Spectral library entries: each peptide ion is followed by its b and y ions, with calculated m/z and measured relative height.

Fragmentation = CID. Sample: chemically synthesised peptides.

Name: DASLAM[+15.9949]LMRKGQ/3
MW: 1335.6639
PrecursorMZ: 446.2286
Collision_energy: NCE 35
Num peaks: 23
147.076 11 y1
187.071 14 b2
204.098 1 y2
274.103 6 b3
310.171 3 y5++
332.193 1 y3
366.713 2 y6++
387.187 3 b4
440.231 29 y7++
458.225 1 b5
475.749 43 y8++
488.294 1 y4
503.246 4 b9++
532.291 35 y9++
567.294 5 b10++
575.807 85 y10++
595.805 100 b11++
605.260 2 b6
611.326 3 y11++
619.334 2 y5
718.344 1 b7
732.419 1 y6
849.384 1 b8

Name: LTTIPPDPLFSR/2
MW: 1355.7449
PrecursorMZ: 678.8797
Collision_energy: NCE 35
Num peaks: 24
215.139 1 b2
262.151 1 y2
316.187 2 b3
409.219 1 y3
416.222 1 y7++
429.271 15 b4
464.748 29 y8++
521.290 2 y9++
522.303 1 y4
526.324 1 b5
571.814 10 y10++
619.356 3 y5
622.338 1 y11++
623.376 1 b6
734.383 1 y6
738.403 1 b7
831.436 2 y7
835.456 3 b8
928.489 100 y8
948.540 2 b9
1041.573 1 y9
1095.609 1 b10
1142.620 2 y10
1182.641 1 b11

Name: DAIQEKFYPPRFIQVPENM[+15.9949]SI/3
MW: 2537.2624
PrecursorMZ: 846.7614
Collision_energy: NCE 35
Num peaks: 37
300.155 1 b3
343.179 1 b6++
366.169 1 y3
428.214 1 b4
480.212 1 y4
498.245 1 b8++
557.257 1 b5
595.298 1 b10++
609.255 1 y5
673.349 2 b11++
675.348 1 y11++
685.352 1 b6
706.308 39 y6
723.874 1 y12++
746.883 1 b12++
772.401 10 y13++
803.425 8 b13++
805.376 6 y7
832.420 1 b7
853.932 1 y14++
867.454 8 b14++
916.988 100 b15++
927.466 1 y15++
933.435 2 y8
965.515 1 b16++
995.483 4 b8
1030.036 5 b17++
1046.519 1 y9
1056.035 1 y17++
1087.057 3 b18++
1160.575 8 b19++
1176.606 1 y19++
1193.587 1 y10
1204.091 1 b20++
1345.690 1 b11
1446.741 1 y12
1543.794 1 y13

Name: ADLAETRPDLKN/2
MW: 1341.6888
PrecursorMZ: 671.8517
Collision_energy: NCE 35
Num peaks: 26
261.156 5 y2
300.155 13 b3
371.193 7 b4
374.240 31 y3
379.196 1 b7++
422.238 1 y7++
485.235 1 b9++
486.759 3 y8++
489.267 1 y4
500.235 9 b5
522.278 11 y9++
578.820 100 y10++
586.320 15 y5
601.283 3 b6
605.825 9 b11++
636.333 6 y11++
742.421 8 y6
757.384 36 b7
843.468 25 y7
854.437 1 b8
969.464 83 b9
972.511 19 y8
1043.548 11 y9
1082.548 34 b10
1156.632 1 y10
1210.643 2 b11